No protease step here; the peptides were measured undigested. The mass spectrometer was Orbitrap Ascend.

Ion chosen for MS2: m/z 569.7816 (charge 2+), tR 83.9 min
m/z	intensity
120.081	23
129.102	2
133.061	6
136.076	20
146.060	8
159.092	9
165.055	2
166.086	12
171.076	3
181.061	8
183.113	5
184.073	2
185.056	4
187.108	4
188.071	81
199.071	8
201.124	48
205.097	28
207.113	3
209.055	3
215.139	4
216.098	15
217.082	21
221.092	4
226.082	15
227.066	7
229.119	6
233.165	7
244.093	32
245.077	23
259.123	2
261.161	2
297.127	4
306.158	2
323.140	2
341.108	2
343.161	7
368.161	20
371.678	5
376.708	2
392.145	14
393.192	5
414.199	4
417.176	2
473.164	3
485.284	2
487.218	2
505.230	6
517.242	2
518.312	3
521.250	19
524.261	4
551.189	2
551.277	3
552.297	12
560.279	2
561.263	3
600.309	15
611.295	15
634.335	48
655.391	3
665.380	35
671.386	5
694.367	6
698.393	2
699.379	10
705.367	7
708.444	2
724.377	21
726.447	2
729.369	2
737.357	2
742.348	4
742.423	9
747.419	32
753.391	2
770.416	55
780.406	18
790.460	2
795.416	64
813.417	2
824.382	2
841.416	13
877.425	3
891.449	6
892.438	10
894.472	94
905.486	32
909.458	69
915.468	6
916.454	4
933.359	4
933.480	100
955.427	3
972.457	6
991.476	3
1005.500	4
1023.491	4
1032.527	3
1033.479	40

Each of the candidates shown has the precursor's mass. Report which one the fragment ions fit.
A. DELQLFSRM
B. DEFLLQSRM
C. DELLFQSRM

B - DEFLLQSRM. Matched b and y ions by option: 4 for A, 8 for B and 5 for C.

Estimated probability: 99%
Ion assignments: {"y5": 634.335, "y6": 747.419, "imm(F)": 120.081, "b2": 245.077, "a2": 217.082, "y4": 521.250, "b5-H2O": 600.309, "b3": 392.145, "b2-H2O": 227.066, "b4": 505.230, "y3": 393.192, "internal-LQSR": 485.284, "y2": 306.158, "b4-H2O": 487.218}
Likely interfering peptide: NENDIRVMF, charge 2, m/z 569.27; its peaks: y1 166.086, b2 244.093, y2 297.127, b4 473.164, y4 552.297, y5 665.380, b6 742.348, y6 780.406, b7 841.416, b8 972.457, y8 1023.491